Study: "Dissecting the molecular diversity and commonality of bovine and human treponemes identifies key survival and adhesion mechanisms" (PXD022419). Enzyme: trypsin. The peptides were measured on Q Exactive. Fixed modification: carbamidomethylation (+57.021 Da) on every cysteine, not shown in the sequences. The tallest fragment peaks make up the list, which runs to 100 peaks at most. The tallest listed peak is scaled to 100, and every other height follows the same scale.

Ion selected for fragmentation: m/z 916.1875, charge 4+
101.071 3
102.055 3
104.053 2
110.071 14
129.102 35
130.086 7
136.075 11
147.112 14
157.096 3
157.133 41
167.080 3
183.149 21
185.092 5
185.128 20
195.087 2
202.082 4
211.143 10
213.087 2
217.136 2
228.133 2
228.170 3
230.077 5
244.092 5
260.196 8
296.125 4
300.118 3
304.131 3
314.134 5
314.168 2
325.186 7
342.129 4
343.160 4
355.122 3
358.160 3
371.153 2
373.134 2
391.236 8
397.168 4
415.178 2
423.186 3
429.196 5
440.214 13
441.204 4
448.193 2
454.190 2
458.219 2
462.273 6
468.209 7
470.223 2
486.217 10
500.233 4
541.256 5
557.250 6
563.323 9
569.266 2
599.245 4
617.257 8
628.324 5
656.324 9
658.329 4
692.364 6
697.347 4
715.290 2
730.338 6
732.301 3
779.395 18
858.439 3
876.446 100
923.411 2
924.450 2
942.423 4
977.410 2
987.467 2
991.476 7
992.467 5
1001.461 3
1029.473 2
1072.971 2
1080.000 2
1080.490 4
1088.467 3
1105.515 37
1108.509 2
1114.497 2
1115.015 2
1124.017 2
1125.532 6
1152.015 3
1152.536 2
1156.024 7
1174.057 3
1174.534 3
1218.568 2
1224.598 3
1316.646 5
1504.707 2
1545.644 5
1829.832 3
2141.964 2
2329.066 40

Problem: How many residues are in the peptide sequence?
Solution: Residue count: 34.

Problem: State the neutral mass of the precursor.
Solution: A neutral mass of 3660.721 Da follows from (m/z − 1.00728) × 4.

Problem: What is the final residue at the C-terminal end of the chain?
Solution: Lysine, K.

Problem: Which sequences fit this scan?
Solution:
#1 ALEDAGVKPEDVQYYNAHGTSTPINDPSETAMIK | 0.99

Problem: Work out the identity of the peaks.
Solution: 101.071 (immonium Q), 102.055 (immonium E), 104.053 (immonium M), 110.071 (immonium H), 129.102 (y(1)-H2O), 130.086 (y(1)-NH3), 136.075 (immonium Y), 147.112 (y(1)), 157.096 (int GV), 157.133 (a(2)), 167.080 (int PS-H2O), 183.149 (int PI-CO), 185.092 (int PS), 185.128 (b(2)), 195.087 (int HG), 202.082 (int ND-CO), 211.143 (int PI), 213.087 (int DP), 228.133 (int VQ), 228.170 (int VK), 230.077 (int ND), 244.092 (int DAG), 260.196 (y(2)), 296.125 (int PSE-H2O), 300.118 (int DPS), 304.131 (int TAM), 314.134 (int PSE), 314.168 (b(3)), 325.186 (int PIN), 342.129 (int PED), 343.160 (int DVQ), 358.160 (int LED), 373.134 (int EDAG), 391.236 (y(3)), 415.178 (int PSET), 429.196 (b(4)), 440.214 (int PIND), 462.273 (y(4)), 470.223 (int KPED), 486.217 (int PSETA), 500.233 (b(5)), 557.250 (b(6)), 563.323 (y(5)), 617.257 (int PSETAM), 628.324 (a(7)), 656.324 (b(7)), 658.329 (y(12)^2+), 692.364 (y(6)), 779.395 (y(7)), 858.439 (y(8)-H2O), 876.446 (y(8)), 991.476 (y(9)), 992.467 (y(19)^2+), 1029.473 (b(19)^2+), 1080.000 (b(20)^2+), 1105.515 (y(10)), 1108.509 (b(11)-NH3), 1114.497 (b(21)-H2O^2+), 1115.015 (b(21)-NH3^2+), 1125.532 (b(11)), 1174.057 (b(22)^2+), 1224.598 (b(12)), 2141.964 (b(20)-NH3), 2329.066 (b(22)-H2O)

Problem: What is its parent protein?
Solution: 3-oxoacyl-[acyl-carrier-protein] synthase 2 (HMPREF9195_00445, A0AA87NNG3, Treponema medium), residues 287 to 320.